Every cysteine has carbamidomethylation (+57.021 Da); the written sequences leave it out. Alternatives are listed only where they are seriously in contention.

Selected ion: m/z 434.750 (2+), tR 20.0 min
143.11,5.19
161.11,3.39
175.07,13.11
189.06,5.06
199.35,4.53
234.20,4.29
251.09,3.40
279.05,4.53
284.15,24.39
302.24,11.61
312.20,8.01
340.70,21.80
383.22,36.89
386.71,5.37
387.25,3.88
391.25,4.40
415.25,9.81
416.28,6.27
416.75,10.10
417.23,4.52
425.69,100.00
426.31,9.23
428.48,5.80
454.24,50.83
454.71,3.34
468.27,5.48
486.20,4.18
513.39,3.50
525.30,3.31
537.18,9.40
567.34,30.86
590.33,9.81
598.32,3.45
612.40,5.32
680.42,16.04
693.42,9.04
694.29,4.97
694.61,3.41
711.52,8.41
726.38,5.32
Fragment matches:
- 175.07: y1+
- 312.20: y2+
- 383.22: y3+
- 454.24: y4+
- 567.34: y5+
- 680.42: y6+
- 340.70: y6++
- 391.25: y7++
- 189.06: b2+
- 302.24: b3+
- 415.25: b4+
- 486.20: b5+
- 284.15: b3-H2O+
- 468.27: b5-H2O+
- 161.11: a2+
- 387.25: a4+
- 425.69: p-H2O++
Peptide call: STLLAAHR
Estimated confidence: confident, 99%
Elemental formula: C37H65N13O11 | Monoisotopic mass: 867.4926 Da | Protein match: PCI domain-containing protein (AB1Y20_001067, A0AB34K766) | Protein's organism: Prymnesium parvum | Neutral mass: 867.485 Da

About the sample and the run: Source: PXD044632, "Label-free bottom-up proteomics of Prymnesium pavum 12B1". Source organism: Prymnesium parvum. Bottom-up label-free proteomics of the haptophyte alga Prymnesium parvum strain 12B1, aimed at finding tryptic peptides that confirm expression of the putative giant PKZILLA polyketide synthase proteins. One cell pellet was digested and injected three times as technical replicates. Sample details: strain: 12B1; material: lyophilized cell pellet; extract: tryptic peptides (urea/SDS lysate). Enzyme used for proteolysis: trypsin. Recorded with CID fragmentation (instrument: Orbitrap Fusion). Fragment m/z values are accurate only to about 0.5.